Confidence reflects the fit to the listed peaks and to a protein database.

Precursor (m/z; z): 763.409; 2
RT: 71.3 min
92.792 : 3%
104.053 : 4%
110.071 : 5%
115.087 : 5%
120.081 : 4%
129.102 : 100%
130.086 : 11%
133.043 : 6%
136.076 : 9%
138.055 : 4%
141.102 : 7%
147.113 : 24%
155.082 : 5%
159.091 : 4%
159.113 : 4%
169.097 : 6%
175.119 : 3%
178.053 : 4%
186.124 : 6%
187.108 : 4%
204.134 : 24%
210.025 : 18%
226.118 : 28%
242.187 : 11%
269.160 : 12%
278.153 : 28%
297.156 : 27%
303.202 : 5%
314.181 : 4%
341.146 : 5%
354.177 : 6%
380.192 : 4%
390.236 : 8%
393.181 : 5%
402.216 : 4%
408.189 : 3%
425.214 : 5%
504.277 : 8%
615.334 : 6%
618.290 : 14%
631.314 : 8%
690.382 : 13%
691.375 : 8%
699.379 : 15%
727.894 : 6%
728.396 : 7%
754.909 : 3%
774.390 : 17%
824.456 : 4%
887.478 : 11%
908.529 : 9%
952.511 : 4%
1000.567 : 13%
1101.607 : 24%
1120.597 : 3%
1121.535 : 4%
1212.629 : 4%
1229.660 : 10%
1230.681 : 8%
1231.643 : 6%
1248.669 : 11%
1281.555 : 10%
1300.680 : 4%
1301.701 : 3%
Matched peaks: 147.113 [y1], 278.153 [y2], 393.181 [y3], 618.290 [y5], 774.390 [y6], 887.478 [y7], 1000.567 [y8], 1101.607 [y9], 1229.660 [y10], 615.334 [y10++], 699.379 [y12++], 727.894 [y13++], 226.118 [b3], 297.156 [b4], 425.214 [b5], 908.529 [b9], 1248.669 [b12], 129.102 [y1-H2O], 130.086 [y1-NH3], 1212.629 [y10-NH3], 690.382 [y12-H2O++], 408.189 [b5-NH3], 1231.643 [b12-NH3], 269.160 [a4], 141.102 [int(PA-CO)], 155.082 [int(GP)], 169.097 [int(PA)], 341.146 [int(PQD)], 354.177 [int(GPAQ)], 104.053 [immonium M], 728.396 [y13++ M+1]
First choice: AGPAQTLIRPQDMK
Confidence: very strong
Competing matches: n/a
Chemical formula: C65H112N20O20S
Explained intensity: 68%
Backbone bonds with an ion: 12 of 13
Observed mass: 1524.803 Da

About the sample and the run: In terms of species, the sample is from Homo sapiens. The protein sample was treated with trypsin for digestion. The data were collected using HCD fragmentation.